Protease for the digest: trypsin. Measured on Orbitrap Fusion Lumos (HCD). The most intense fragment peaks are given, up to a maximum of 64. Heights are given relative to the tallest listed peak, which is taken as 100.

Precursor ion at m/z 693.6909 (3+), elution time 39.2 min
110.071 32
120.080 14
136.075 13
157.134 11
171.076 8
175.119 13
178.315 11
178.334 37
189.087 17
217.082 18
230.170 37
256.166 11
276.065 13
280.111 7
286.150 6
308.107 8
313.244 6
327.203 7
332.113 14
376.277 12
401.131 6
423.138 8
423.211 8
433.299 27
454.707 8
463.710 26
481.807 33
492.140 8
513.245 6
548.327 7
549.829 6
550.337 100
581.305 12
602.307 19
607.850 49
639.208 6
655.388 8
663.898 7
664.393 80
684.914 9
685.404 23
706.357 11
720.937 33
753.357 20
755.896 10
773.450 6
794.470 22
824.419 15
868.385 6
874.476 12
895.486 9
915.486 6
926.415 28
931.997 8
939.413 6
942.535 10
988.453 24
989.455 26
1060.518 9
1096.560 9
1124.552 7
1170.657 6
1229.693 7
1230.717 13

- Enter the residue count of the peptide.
  Number of residues: 14.

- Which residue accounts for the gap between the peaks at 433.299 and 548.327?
  The match is aspartate (D): gap 115.028, residue mass 115.027.

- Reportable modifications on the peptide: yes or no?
  Yes. On the peptide: carbamidomethylation on C4, a TMT 6/10/11-plex tag on K11 and a TMT 6/10/11-plex tag on K14.

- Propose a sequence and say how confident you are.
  {"SEDC(cam)FILDHGK(tmt)DGK(tmt)": "99%"}

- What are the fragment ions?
  imm H 110.071; imm F 120.080; a(2) 189.087; b(2) 217.082; tag ion 230.170; int(DC(cam)) 276.065; int(C(cam)F-CO) 280.111; int(C(cam)F) 308.107; b(3) 332.113; y(1) 376.277; y(2) 433.299; y(5)^2 481.807; b(4) 492.140; y(3) 548.327; y(6)^2 550.337; y(7)^2 607.850; b(5) 639.208; y(8)-H2O^2 655.388; y(8)^2 664.393; y(9)^2 720.937; y(10)^2 794.470; y(12)^2 931.997

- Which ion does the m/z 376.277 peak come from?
  m/z 376.277 is y(1): the last residue (K), charge 1+.